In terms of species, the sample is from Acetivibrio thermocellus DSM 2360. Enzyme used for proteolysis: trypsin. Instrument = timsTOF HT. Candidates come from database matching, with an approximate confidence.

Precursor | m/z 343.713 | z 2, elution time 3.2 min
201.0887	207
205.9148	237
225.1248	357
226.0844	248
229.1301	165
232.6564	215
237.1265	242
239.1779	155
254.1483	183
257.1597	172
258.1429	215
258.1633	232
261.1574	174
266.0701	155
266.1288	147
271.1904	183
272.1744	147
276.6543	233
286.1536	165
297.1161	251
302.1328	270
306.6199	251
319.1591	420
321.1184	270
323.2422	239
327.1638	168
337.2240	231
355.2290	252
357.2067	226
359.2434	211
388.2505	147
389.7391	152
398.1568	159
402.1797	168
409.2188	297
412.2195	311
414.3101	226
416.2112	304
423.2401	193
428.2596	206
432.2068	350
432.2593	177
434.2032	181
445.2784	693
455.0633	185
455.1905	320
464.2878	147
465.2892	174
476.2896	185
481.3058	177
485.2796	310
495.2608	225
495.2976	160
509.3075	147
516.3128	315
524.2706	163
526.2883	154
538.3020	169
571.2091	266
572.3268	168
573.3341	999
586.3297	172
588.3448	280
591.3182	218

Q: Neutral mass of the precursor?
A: Neutral mass = 2 × (m/z − 1.00728) = 685.411 Da.

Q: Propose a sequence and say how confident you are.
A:
* LGAGLQK (0.95)

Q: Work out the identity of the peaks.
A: y6 = 573.33, y4 = 445.28, y5 = 516.31, y2-NH3 = 258.14, y2-H2O = 257.16, y3 = 388.25

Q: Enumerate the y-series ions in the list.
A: y3, y4, y5 and y6.

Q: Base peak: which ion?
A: That peak, m/z 573.3341, is y6: the last 6 residues (GAGLQK), charge 1+.